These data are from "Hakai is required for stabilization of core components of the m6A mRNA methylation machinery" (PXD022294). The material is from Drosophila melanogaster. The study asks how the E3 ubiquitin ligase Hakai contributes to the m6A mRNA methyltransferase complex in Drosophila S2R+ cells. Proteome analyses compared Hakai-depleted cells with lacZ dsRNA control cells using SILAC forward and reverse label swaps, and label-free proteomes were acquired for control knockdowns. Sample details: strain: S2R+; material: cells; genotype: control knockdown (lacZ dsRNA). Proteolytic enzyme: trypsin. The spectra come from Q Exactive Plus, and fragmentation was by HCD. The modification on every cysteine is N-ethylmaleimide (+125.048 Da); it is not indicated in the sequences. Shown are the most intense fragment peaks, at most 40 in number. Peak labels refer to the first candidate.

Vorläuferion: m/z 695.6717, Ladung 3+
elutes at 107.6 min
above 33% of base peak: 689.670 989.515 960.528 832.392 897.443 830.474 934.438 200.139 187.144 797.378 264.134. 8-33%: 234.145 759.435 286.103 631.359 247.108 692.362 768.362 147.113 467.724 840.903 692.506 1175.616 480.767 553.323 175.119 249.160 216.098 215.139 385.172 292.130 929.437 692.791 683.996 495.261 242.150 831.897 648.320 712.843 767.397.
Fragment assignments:
689.670	prec-H2O+++
832.392	y14-NH3++
897.443	y15++
934.438	y8
187.144	int. TI-CO
797.378	y7
264.134	a2
234.145	y2
768.362	y13-NH3++
147.113	y1
467.724	y8++
840.903	y14++
215.139	int. TI
292.130	b2
242.150	int. IQ
831.897	y14-H2O++
648.320	y11++
712.843	y12++
Sequences that fit:
1) QYIQQEFTIHSNQAYSK: secure
Precursor error: -1.5 ppm
Matched intensity: 48%
Bond coverage: 8 of 16
Protein: GH15225p (Ulp1, Q9VWK5)
Residues: 640-656